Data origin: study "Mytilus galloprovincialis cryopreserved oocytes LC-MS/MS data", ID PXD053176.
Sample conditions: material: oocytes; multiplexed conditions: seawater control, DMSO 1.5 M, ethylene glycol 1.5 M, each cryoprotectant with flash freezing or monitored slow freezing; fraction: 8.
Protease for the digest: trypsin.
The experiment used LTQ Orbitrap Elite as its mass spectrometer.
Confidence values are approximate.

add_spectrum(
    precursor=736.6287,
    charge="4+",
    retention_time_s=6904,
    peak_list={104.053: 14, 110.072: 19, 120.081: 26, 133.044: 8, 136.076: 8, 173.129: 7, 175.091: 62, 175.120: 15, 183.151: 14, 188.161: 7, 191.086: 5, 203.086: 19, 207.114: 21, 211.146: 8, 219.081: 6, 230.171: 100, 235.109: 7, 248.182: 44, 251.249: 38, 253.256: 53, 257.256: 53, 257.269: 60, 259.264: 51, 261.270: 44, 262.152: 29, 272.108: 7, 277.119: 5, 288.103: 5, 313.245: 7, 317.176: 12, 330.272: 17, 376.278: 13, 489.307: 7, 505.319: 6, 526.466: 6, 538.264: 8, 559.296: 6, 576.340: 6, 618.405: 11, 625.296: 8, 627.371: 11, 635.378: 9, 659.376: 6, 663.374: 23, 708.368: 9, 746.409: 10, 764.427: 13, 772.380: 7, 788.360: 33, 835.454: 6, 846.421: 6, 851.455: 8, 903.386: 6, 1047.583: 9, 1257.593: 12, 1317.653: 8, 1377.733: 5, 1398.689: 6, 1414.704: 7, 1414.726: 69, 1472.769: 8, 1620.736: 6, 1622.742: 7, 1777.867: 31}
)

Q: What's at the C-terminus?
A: Arginine, written R.

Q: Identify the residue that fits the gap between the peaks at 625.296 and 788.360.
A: The interval measures 163.064 and matches tyrosine (Y), residue mass 163.063.

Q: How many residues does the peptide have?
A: 22 residues.

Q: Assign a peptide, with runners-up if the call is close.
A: AMSSMK(+229.16)TSISFEPGK(+229.16)DYSFESR (99%)

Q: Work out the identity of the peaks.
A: 104.053 = immonium M, 120.081 = immonium F, 136.076 = immonium Y, 175.091 = a2, 175.120 = y1, 203.086 = b2, 230.171 = intact tag, 262.152 = y2, 272.108 = b3-H2O, 538.264 = y4, 576.340 = int. SMK(+229.16), 625.296 = y5, 627.371 = int. PGK(+229.16)D, 663.374 = int. SSMK(+229.16), 772.380 = y11 2+, 788.360 = y6, 903.386 = y7, 1414.726 = y10, 1777.867 = y13